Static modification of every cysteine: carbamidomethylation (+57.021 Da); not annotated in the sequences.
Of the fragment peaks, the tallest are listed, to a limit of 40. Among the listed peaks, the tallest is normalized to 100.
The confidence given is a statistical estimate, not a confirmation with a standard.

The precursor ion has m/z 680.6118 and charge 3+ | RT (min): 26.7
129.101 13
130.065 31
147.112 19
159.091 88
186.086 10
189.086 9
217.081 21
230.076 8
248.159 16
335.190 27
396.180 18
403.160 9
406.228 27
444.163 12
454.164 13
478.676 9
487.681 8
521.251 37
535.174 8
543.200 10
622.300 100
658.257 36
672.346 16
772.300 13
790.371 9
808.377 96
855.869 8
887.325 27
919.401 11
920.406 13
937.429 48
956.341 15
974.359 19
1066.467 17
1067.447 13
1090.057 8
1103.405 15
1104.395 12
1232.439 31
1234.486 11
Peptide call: NDSHGFNDSEEWTDASTK
Reliability: secure, 99%
Chemical formula: C84H118N24O36
Calculated mass: 2038.8141 Da
Bond coverage: 14 of 17
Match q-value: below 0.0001
Protein: Serine/threonine-protein phosphatase 6 regulatory subunit (saps-1, B2D6K9)
Taxon: Caenorhabditis elegans
Precursor neutral mass: 2038.814 Da
Stretches of unproven order: N1-D2, S3-H4, G5-F6
Matched peaks: 622.30 = y6; 808.38 = y7; 159.09 = immonium W; 937.43 = y8; 521.25 = y5; 658.26 = b6; 1232.44 = b11; 335.19 = y3; 887.33 = b8; 406.23 = y4; 217.08 = int. SE; 974.36 = b9; 147.11 = y1; 396.18 = y7-NH3^2; 1066.47 = y9; 248.16 = y2; 956.34 = b9-H2O; 1103.41 = b10; 920.41 = y8-NH3; 454.16 = b4; 129.10 = y1-H2O; 772.30 = b7; 444.16 = b8^2; 919.40 = y8-H2O; 543.20 = b10-H2O^2; 790.37 = y7-H2O; 478.68 = b9-H2O^2; 403.16 = int. WTD; 189.09 = int. ST; 487.68 = b9^2; 230.08 = b2

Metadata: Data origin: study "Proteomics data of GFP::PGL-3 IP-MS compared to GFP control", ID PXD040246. The sample derives from Caenorhabditis elegans. Sample conditions: material: embryos; treatment: heat stress (26 °C); extract: GFP-Trap immunoprecipitation. Protein digestion was performed with trypsin. Data were collected with HCD fragmentation on Orbitrap Exploris 480.